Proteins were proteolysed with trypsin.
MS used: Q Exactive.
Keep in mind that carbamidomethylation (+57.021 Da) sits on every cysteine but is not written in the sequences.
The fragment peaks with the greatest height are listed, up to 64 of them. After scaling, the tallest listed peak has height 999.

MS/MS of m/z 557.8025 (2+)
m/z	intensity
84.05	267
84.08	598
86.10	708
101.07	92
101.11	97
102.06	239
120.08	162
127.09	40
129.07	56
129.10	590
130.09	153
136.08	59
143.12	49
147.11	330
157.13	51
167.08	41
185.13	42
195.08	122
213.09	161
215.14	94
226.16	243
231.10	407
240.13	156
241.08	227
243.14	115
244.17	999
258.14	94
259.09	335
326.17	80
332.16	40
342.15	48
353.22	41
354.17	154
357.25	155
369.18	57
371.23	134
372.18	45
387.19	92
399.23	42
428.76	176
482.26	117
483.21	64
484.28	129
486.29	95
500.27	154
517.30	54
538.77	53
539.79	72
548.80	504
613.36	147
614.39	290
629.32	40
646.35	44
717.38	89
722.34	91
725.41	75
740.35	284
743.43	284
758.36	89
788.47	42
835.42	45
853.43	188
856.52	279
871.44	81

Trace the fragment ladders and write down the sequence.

Precursor m/z 557.8025, charge 2+, neutral mass 1113.590 Da.

y-ion ladder, read starting at the C-terminus, from H2O plus a proton (19.018):
y1 147.11: +128.09 = K
y2 244.17: +97.06 = P
y3 357.25: +113.08 = L/I
y4 486.29: +129.04 = E
y5 614.39: +128.10 = K
y6 743.43: +129.04 = E
y7 856.52: +113.09 = L/I
Difference between MH+ and the last y ion: 258.08 = tentatively E + E

Stepping through the b ions from the N-terminus, beginning from a proton (1.007):
b2 259.09: +258.08 = tentatively E + E
b3 372.18: +113.09 = L/I
b5 629.32: +257.14 = a gap consistent with E + K, or R + T
b6 758.36: +129.04 = E
b7 871.44: +113.08 = L/I
From: last b ion; to: whole peptide (MH+ - H2O); difference: 225.15 = a gap consistent with K + P

Combined: <258.08>LEKELPK. These steps give only the mass of each gap. Leu and Ile weigh the same, so both are written L.

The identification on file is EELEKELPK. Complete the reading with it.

Gap 258.08 -> EE (258.085)
Calculated mass 1113.592 Da; observed 1113.590 Da.

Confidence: very strong
Peaks accounted for: Imm-E-H2O (84.05); Imm-K-NH3 (84.08); Imm-L/I (86.10); Imm-K (101.11); a1 (102.06); y1-H2O (129.10); y1-NH3 (130.09); y1 (147.11); internal EL-CO (215.14); y2-H2O (226.16); a2 (231.10); internal EK-H2O (240.13); b2-H2O (241.08); internal EL (243.14); y2 (244.17); internal EK (258.14); b2 (259.09); internal LEK-H2O (353.22); b3-H2O (354.17); y3 (357.25); internal EKE-H2O (369.18); internal LEK (371.23); b3 (372.18); internal EKE (387.19); y7++ (428.76); b4-H2O (483.21); y8-H2O++ (484.28); y4 (486.29); internal ELEK (500.27); precursor-H2O++ (548.80); y5 (614.39); b5 (629.32); b6-H2O (740.35); y6 (743.43); b6 (758.36); b7-H2O (853.43); y7 (856.52); b7 (871.44)